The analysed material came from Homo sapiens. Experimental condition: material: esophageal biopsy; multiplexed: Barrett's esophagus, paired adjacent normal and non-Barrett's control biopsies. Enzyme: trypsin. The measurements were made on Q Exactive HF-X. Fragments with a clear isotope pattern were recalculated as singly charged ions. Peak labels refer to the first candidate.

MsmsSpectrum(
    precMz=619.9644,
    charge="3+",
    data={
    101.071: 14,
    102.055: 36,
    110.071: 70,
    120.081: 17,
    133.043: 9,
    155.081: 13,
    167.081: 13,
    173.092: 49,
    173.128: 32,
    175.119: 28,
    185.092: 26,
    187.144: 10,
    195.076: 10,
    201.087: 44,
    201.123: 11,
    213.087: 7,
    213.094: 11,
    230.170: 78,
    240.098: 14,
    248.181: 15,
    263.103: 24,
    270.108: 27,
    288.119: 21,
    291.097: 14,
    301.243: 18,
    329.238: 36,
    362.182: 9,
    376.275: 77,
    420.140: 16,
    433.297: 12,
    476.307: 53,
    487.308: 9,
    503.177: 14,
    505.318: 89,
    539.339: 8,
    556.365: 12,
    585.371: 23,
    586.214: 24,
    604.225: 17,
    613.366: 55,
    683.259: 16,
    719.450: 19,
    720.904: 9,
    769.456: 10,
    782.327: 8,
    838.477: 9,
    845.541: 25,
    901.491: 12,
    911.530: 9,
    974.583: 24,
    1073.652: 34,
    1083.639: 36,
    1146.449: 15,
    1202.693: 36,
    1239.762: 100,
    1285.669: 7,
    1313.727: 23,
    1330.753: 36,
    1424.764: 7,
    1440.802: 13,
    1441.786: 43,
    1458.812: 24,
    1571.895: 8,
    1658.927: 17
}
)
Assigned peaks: 175.119 (y_1); 683.259 (y_5); 782.327 (y_6); 1146.449 (y_9); 329.238 (b_1); 476.307 (b_2); 613.366 (b_3); 769.456 (b_5); 301.243 (a_1); 585.371 (a_3); 110.071 (imm H); 120.081 (imm F); 133.043 (imm C(cam)); 230.170 (intact tag)
Proposed peptide: (+229.16)-VFHVGC(+57.02)FVC(+57.02)STC(+57.02)R (prob. 0.99)
Formula: C77[13C]4H125N22[15N]O21S3
Precursor mass error: +1.4 ppm
Cleavages seen: 8 of 12
Source protein: Thyroid receptor-interacting protein 6 (TRIP6, Q15654)
Order taken from the database: C6-F7, C9-C12